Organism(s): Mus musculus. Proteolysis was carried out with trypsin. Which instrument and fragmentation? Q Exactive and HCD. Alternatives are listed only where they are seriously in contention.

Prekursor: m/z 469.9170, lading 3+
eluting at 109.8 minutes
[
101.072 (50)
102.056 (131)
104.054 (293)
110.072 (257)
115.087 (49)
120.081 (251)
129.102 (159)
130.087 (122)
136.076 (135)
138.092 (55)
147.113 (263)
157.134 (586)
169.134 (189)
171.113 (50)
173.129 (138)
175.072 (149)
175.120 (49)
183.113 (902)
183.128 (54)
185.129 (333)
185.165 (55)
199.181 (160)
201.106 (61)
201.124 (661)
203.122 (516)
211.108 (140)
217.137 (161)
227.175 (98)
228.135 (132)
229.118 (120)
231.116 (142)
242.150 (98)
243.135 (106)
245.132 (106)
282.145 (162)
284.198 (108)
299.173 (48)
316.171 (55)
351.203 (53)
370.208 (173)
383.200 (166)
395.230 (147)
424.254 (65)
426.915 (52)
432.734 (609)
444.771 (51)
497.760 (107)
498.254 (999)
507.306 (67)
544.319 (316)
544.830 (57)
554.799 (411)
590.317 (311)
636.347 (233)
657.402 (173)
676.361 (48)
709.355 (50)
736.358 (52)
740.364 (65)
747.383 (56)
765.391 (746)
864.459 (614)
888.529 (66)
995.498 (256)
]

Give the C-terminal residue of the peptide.
K (lysine).

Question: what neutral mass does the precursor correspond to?
With 1.00728 as the proton mass, (m/z − 1.00728) × 3 = 1406.729 Da.

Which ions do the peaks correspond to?
102.056: a1
104.054: immonium M
120.081: immonium F
129.102: y1-H2O
130.087: y1-NH3
147.113: y1
157.134: internal-AL-CO
171.113: internal-VA
185.129: internal-AL
201.124: a2
203.122: internal-MV-CO
211.108: b2-H2O
217.137: internal-LM-CO
229.118: b2
231.116: internal-MV
245.132: internal-LM
282.145: b3-H2O
284.198: internal-VAL
316.171: internal-ALM
351.203: y3
383.200: y6++
395.230: b4-H2O
432.734: y7++
498.254: y8++
507.306: y4
554.799: y9++
590.317: y10++
636.347: y5
747.383: y6-H2O
765.391: y6
864.459: y7
995.498: y8

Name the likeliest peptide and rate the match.
EVALMVQ(deam)ERFGK, probability 0.99

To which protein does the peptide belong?
Alpha-aminoadipic semialdehyde dehydrogenase (Aldh7a1, Q9DBF1), residues 281 to 292.